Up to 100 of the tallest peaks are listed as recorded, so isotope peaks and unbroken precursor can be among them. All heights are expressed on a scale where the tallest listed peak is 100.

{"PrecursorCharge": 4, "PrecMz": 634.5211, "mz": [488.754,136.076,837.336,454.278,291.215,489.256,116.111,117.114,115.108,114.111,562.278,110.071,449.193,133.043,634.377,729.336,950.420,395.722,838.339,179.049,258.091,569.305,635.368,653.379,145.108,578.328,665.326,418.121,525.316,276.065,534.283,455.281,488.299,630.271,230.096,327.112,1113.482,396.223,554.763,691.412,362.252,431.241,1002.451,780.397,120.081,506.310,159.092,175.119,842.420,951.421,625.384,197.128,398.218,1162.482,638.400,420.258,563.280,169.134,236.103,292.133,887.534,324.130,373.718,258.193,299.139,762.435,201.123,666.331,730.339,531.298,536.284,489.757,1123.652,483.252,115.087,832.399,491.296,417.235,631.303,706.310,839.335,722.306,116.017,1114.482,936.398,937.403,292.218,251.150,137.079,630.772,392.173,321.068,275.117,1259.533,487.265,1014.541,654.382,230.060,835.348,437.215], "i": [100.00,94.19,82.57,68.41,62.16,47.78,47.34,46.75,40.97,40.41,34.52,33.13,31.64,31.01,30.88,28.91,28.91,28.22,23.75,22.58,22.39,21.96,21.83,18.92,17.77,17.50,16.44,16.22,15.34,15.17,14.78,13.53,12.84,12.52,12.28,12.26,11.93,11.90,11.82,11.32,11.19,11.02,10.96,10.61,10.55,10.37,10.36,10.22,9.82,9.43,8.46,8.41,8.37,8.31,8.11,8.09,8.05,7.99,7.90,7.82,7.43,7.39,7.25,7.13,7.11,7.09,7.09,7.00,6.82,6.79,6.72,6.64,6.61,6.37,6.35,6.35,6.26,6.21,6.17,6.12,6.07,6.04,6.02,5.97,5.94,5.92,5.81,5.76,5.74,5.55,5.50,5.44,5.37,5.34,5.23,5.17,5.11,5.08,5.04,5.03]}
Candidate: (itraq4)-SC(cam)GLC(cam)DLYYPC(cam)C(cam)LC(cam)DYK(itraq4), very high
Molecular formula: C102[13C]6H163N25[15N]2O33S5
Theoretical neutral mass: 2534.0652 Da
Backbone bonds with an ion: 15 of 16
From protein: Outer dense fiber protein 1 (Odf1, Q61999)
Protein's organism: Mus musculus
Measured neutral mass: 2534.055 Da
Annotated peaks:
  291.22 y1
  454.28 y2
  569.31 y3
  729.34 y4
  842.42 y5
  1002.45 y6
  1162.48 y7
  1259.53 y8
  630.27 y8++
  392.17 b2
  449.19 b3
  562.28 b4
  722.31 b5
  837.34 b6
  950.42 b7
  1113.48 b8
  534.28 a4
  418.12 int(PC(cam)C(cam))
  133.04 imm(C(cam))
  136.08 imm(Y)
  145.11 tag ion
  114.11 reporter ion
  115.11 reporter ion
  116.11 reporter ion
  117.11 reporter ion
  137.08 imm(Y) M+1
  292.22 y1 M+1
  455.28 y2 M+1
  563.28 b4 M+1
  630.77 y8++ M+1
  730.34 y4 M+1
  838.34 b6 M+1
  839.34 b6 M+2
  951.42 b7 M+1
  1114.48 b8 M+1

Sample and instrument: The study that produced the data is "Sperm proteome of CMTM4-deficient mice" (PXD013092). Species of origin: Mus musculus. Sample conditions: material: sperm; itraq mix: Cmtm4 knockout and wild type. The protein sample was treated with trypsin for digestion. Instrument: Q Exactive.